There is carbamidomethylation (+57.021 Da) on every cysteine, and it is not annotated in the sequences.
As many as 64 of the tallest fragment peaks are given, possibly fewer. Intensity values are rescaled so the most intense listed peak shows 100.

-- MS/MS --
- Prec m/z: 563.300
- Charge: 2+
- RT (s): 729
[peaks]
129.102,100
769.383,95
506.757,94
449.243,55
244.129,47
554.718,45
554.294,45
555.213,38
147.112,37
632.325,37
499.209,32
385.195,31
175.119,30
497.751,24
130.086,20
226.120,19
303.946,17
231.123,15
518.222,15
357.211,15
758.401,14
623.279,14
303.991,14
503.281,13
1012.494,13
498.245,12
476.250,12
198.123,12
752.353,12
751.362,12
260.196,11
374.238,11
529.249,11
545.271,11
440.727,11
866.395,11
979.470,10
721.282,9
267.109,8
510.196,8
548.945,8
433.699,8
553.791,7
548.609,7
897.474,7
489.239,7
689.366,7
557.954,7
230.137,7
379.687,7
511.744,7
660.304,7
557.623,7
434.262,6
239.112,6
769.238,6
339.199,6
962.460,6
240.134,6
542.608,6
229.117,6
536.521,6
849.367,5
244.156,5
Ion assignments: 147.112 -> y1 +K; 260.196 -> y2 +L; 374.238 -> y3 +N; 503.281 -> y4 +E; 632.325 -> y5 +E; 769.383 -> y6 +H; 385.195 -> y6^2; 897.474 -> y7 +K; 449.243 -> y7^2; 1012.494 -> y8 +N(+0.98); 506.757 -> y8^2; 229.117 -> b2 +LN(+0.98); 357.211 -> b3 +K; 752.353 -> b6 +HEE; 866.395 -> b7 +N; 433.699 -> b7^2; 979.470 -> b8 +L; 129.102 -> y1-18; 130.086 -> y1-17; 751.362 -> y6-18; 440.727 -> y7-17^2; 497.751 -> y8-18^2; 498.245 -> y8-17^2; 339.199 -> b3-18; 476.250 -> b4-18; 849.367 -> b7-17; 962.460 -> b8-17; 554.294 -> precursor-18^2; 239.112 -> internal HE-28; 244.129 -> internal N(+0.98)K; 267.109 -> internal HE; 510.196 -> internal HEEN
Potential peptides:
- LN(+0.98)KHEENLK | 0.99
PTMs: deamidation on N2
Calculated monoisotopic mass: 1124.5826 Da
Matched intensity: 66%
Protein: Large ribosomal subunit protein uL29 (RPL35, P42766)
Organism: Homo sapiens
Neutral mass: 1124.585 Da
Residues whose order the peaks leave open: none

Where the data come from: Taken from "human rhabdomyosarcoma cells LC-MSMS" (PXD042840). Sample: Homo sapiens. Experimental condition: strain: RD cell line; EV-A71 strain H; material: cells; medium: DMEM with 2% FBS; treatment: EV-A71 infection + vehicle (PBS); dose: MOI 0.01; time: 24 h. The protease used was trypsin. Spectra were recorded on Q Exactive HF using HCD fragmentation.